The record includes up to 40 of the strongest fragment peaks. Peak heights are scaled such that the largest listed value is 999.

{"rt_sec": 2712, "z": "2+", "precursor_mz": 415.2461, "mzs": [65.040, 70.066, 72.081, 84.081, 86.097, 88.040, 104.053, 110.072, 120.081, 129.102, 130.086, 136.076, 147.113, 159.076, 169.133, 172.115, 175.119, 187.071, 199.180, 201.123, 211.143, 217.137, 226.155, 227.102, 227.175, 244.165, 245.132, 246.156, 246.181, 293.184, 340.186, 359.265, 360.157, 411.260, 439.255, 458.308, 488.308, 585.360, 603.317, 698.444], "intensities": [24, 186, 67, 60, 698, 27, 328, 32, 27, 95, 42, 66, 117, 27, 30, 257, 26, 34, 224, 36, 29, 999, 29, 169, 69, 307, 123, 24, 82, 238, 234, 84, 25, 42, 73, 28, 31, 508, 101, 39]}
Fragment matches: y1 +K (147.113); y2 +V (246.181); y3 +I (359.265); y4 +E (488.308); y5 +P (585.360); y5^2 (293.184); y6 +L (698.444); b2 +ML (245.132); y1-H2O (129.102); y1-NH3 (130.086); a2 (217.137); int LP (211.143); int PE (227.102); int LPE (340.186); int PEIV (439.255); P immonium (70.066); V immonium (72.081); K-NH3 immonium (84.081); L/I immonium (86.097); M immonium (104.053)
Ranked matches:
* MLPEIVK (prob. 0.99)
Formula: C38H68N8O10S; Theoretical neutral mass: 828.4779 Da; Precursor error: -0.3 ppm; Backbone bonds with an ion: 6 of 6; From protein: L-lactate dehydrogenase (Cytochrome) (Pden_4075, A1B9E7); Position in protein: 290-296; Order not shown by the fragments: none

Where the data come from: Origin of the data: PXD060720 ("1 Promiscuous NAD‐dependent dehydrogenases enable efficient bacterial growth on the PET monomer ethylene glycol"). Species of origin: Paracoccus denitrificans SD1. The sample: material: cells. Proteolysis was carried out with trypsin. Instrument used: Orbitrap Exploris 480. Fragmentation used: HCD.